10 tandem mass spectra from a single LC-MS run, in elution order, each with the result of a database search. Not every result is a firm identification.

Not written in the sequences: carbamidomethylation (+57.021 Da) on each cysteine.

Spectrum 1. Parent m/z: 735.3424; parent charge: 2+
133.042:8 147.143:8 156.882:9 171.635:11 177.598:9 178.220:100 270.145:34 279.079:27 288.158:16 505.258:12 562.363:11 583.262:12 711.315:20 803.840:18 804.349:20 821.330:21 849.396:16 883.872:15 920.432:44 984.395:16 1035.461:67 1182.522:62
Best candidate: SSIFDADEEK[+114.0429]SK
Confidence: 0.70
Lower-ranked matches: SSIFDADEEKSK[+114.0429] (confidence 0.20)
The doubt is over which residue is modified.
Peak assignments (first sequence):
270.145: b3-H2O
288.158: b3
849.396: y6
920.432: y7
1035.461: y8
1182.522: y9

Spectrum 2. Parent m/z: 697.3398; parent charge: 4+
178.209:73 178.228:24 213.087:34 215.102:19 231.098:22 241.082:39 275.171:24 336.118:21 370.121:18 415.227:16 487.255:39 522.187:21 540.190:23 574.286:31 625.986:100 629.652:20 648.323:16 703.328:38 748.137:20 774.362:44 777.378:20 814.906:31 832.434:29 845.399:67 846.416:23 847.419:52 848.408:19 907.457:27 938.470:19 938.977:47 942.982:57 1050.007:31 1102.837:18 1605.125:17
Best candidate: EEETSIDVAGKPNEVTK[+114.0429]AAESPDQK
Confidence: 0.75
Lower-ranked matches: EEETSIDVAGK[+114.0429]PNEVTKAAESPDQK (confidence 0.10)
The doubt is over which residue is modified.
Peak assignments (first sequence):
231.098: a2
241.082: b2-H2O
275.171: y2
370.121: b3-H2O
415.227: internal TK[+114.0429]A
487.255: y4
574.286: y5
703.328: y6
774.362: y7
845.399: y8

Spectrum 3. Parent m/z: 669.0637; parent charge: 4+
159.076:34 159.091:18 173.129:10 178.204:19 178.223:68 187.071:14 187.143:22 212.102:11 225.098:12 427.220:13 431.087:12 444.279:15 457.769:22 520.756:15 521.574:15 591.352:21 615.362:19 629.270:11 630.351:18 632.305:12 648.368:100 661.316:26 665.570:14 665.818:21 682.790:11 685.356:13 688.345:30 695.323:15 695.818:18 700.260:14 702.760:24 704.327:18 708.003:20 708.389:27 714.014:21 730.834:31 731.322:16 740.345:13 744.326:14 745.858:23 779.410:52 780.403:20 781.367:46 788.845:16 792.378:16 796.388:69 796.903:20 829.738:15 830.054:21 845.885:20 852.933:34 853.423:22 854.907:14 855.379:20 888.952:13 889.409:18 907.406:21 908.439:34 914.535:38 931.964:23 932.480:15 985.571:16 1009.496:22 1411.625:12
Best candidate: DAPSLEEVEGHVADGSATEMGTTK[+114.0429]K
Confidence: 0.60
Lower-ranked matches: DAPSLEEVEGHVADGSATEMGTTKK[+114.0429] (confidence 0.30)
The doubt is over which residue is modified.
Peak assignments (first sequence):
159.076: a2
187.071: b2
427.220: internal PSLE
591.352: y4
630.351: y5-H2O
632.305: b12²⁺
648.368: y5
661.316: y12-H2O²⁺
779.410: y6
829.738: y23³⁺
853.423: y24³⁺
908.439: y7
1009.496: y8

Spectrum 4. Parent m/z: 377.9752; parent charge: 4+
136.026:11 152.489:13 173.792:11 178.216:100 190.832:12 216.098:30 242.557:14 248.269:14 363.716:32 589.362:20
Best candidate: SQLDIIIHSLK[+114.0429]K
Confidence: 0.80
Lower-ranked matches: SQLDIIIHSLKK[+114.0429] (confidence 0.05)
The doubt is over which residue is modified.
Peak assignments (first sequence):
216.098: b2
363.716: y5²⁺
589.362: y4

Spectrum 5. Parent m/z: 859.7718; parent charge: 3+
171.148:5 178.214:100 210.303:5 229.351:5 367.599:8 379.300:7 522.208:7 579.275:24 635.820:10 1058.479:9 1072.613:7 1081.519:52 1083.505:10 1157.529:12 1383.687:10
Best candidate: LPTSHTCFNVLLLPEYSSK[+114.0429]EK
Confidence: 0.85
Peak assignments:
579.275: b10²⁺
635.820: b11²⁺
1058.479: b9
1081.519: y8
1157.529: b10
1383.687: b12

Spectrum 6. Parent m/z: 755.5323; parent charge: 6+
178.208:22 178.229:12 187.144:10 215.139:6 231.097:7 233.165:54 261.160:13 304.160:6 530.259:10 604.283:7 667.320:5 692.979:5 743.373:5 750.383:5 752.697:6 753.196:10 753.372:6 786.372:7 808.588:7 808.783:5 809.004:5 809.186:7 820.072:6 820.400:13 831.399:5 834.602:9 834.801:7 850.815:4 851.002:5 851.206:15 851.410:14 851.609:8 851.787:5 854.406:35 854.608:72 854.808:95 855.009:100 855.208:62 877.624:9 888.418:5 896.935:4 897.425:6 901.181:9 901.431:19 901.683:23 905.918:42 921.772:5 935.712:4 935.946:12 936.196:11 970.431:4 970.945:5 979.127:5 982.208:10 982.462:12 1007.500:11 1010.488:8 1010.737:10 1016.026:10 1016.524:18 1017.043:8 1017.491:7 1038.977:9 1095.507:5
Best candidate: FITEIWHPNVDKNGDVCISILHEPGEDKYGYEK[+114.0429]PEER
Confidence: 0.85
Peak assignments:
233.165: a2
261.160: b2
304.160: y2
530.259: y4
604.283: y14³⁺
692.979: y16³⁺
752.697: precursor-NH3⁶⁺
888.418: y21³⁺
901.431: y6
905.918: y14²⁺
970.431: y15²⁺
1038.977: y16²⁺
1095.507: y17²⁺

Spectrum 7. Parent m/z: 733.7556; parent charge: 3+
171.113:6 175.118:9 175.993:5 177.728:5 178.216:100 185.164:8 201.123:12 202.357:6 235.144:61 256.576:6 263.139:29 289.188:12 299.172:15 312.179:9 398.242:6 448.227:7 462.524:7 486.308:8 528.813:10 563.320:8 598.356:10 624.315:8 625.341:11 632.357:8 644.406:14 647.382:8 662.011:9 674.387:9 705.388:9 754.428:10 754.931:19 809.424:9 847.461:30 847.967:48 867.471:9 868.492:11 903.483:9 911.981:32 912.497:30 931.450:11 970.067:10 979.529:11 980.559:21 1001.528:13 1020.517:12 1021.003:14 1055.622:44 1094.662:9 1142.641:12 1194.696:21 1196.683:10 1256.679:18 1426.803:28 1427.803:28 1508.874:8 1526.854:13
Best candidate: YVLGQLVGLNSPNSILK[+114.0429]AAK
Confidence: 0.85
Peak assignments:
201.123: y2-NH3
235.144: a2
263.139: b2
289.188: y3
299.172: internal LGQ
398.242: internal VLGQ
563.320: y10-NH3²⁺
644.406: y5
674.387: b6
705.388: y13-NH3²⁺
754.428: y14-H2O²⁺
754.931: y14-NH3²⁺
1055.622: y9
1142.641: y10
1256.679: y11
1426.803: y13
1427.803: y13 iso1

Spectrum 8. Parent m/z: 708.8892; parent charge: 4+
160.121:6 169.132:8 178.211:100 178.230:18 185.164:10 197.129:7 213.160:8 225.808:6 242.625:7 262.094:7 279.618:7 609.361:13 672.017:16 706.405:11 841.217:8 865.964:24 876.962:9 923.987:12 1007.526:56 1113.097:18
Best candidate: VLAEPVPLPADPMELK[+114.0429]NLEYRPVK
Confidence: 0.50
Lower-ranked matches: VLAEPVPLPADPMELKNLEYRPVK[+114.0429] (confidence 0.10)
The doubt is over which residue is modified.
Peak assignments (first sequence):
185.164: a2
213.160: b2
609.361: b6
672.017: y16³⁺
706.405: b7
865.964: y13²⁺
1007.526: y16²⁺

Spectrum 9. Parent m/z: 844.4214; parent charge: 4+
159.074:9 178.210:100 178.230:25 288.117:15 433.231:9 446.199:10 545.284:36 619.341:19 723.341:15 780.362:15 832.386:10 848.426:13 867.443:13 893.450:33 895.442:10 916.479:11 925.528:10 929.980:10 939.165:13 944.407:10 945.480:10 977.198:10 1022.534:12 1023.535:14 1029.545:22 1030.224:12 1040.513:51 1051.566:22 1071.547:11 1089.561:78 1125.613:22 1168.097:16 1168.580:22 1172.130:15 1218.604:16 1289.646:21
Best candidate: GETHQGIGLFPSNFVTADLTAEPEMIK[+114.0429]TEK
Confidence: 0.85
Peak assignments:
159.074: a2
288.117: b3
545.284: y8²⁺
619.341: y4
723.341: b7
780.362: b8
893.450: b9
945.480: y16²⁺
1040.513: b10
1071.547: y8-H2O
1089.561: y8
1218.604: y9
1289.646: y10

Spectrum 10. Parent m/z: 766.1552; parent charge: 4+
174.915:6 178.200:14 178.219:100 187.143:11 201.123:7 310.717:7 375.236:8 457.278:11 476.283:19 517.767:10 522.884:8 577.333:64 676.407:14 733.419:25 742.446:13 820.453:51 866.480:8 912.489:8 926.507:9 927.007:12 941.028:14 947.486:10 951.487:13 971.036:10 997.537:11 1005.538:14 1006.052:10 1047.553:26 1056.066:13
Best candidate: TLK[+114.0429]LATPTYGDLNHLVSATMSGVTTSLR
Confidence: 0.90
Peak assignments:
187.143: a2
201.123: internal VT
375.236: y3
457.278: b3
476.283: y4
517.767: y10-H2O²⁺
577.333: y5
676.407: y6
733.419: y7
742.446: b6
820.453: y8
926.507: b16²⁺
927.007: b16²⁺ iso1
951.487: y9
1005.538: b18²⁺
1047.553: b19-NH3²⁺
1056.066: b19²⁺

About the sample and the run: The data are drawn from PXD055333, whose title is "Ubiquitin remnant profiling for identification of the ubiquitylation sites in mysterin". Taxonomy: Homo sapiens. Sample conditions: strain: HEK293T; material: cells; genotype: mysterin RING finger mutant (H4014N) overexpression; extract: K-ε-GG ubiquitin remnant peptide enrichment. Digestion of the proteins employed trypsin. MS/MS on Orbitrap Fusion Lumos, fragmentation by HCD.